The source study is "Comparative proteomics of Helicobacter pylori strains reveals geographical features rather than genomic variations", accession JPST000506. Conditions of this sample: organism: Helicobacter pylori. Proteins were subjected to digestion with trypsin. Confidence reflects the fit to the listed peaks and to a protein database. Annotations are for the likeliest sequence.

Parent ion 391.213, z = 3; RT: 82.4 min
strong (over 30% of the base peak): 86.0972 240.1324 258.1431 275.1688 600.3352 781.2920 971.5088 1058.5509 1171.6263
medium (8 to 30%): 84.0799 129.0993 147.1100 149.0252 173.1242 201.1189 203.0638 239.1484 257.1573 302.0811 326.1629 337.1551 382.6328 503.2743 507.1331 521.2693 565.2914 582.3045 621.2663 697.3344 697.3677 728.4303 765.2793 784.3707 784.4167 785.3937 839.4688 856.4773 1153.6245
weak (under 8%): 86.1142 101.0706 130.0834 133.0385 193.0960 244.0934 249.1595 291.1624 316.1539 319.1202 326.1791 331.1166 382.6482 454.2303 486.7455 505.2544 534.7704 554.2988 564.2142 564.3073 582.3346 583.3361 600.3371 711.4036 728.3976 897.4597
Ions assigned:
  147.1100 y1
  275.1688 y2
  503.2743 y4
  600.3352 y5
  728.4303 y6
  856.4773 y7
  971.5088 y8
  1058.5509 y9
  201.1189 b2
  316.1539 b3
  897.4597 b8
  130.0834 y1-NH3
  257.1573 y2-H2O
  258.1431 y2-NH3
  582.3346 y5-H2O
  711.4036 y6-NH3
  839.4688 y7-NH3
  521.2693 y9-NH3++
  554.2988 b5-H2O
  326.1791 b6-H2O++
  173.1242 a2
  1171.6263 precursor
  203.0638 int SD
  84.0799 immonium K-NH3
  86.0972 immonium L/I
  101.0706 immonium Q
Interpretation: LSDQKPLDQK, probability 50%; or LSDQKPIDQK, probability 50%
Measured neutral mass: 1170.617 Da